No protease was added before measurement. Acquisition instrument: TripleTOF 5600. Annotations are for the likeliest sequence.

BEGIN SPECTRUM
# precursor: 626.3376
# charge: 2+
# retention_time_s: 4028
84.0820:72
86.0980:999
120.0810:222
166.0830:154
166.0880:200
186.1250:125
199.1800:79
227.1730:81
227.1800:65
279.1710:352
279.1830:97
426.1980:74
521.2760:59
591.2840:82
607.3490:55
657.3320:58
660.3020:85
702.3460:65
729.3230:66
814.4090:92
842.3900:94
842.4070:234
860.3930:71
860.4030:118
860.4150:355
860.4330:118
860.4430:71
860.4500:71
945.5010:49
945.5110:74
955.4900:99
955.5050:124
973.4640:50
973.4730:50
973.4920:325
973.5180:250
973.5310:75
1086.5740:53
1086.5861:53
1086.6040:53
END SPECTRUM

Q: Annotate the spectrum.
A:
Imm-K-NH3	84.0820
Imm-L/I	86.0980
Imm-F	120.0810
y1	166.0880
internal GK	186.1250
y2	279.1710
b4	426.1980
b6	660.3020
b7-H2O	729.3230
b8-H2O	842.4070
b8	860.4150
a9	945.5110
b9-H2O	955.4900
b9	973.4920
b10	1086.5861

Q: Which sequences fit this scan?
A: (pyro)-QEGKYASIILF (firm)

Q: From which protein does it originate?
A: Interferon-induced protein 44 (IFI44, Q8TCB0), residues 70 to 80.

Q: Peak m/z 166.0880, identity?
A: At m/z 166.0880 the ion is y1, which denotes the last residue (F), charge 1+.

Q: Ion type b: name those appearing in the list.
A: b4, b6, b8, b9 and b10.